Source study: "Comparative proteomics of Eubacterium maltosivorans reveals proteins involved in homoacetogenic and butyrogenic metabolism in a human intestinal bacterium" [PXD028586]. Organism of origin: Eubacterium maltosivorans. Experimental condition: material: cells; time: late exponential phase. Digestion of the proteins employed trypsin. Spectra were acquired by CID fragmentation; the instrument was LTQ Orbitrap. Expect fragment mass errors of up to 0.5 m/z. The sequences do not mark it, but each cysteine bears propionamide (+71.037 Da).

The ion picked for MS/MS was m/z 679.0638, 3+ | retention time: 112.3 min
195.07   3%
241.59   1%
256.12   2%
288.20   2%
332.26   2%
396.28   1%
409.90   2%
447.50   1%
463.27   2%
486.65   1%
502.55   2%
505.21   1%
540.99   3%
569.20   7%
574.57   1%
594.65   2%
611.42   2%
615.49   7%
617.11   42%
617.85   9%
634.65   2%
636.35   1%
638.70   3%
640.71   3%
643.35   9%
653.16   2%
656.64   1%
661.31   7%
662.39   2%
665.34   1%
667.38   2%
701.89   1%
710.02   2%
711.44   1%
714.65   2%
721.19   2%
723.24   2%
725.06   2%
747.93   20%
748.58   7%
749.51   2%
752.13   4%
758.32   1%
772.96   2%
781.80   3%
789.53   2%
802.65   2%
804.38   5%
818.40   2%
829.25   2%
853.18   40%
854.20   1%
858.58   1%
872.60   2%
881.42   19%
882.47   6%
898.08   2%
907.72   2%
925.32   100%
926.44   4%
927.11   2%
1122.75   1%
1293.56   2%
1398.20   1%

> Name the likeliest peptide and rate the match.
{"SVSGPIPLPTDKEVITILR": "99%"}

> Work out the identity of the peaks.
y2 288.20
y4 502.55
y15³⁺ 569.20
y5 615.49
y17³⁺ 617.11
b7 638.70
y11²⁺ 643.35
y6 714.65
y13²⁺ 747.93
y15²⁺ 853.18
y16²⁺ 881.42
y17²⁺ 925.32

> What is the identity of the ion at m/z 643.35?
It is y11²⁺ at m/z 643.35: the last 11 residues (PTDKEVITILR), charge 2+.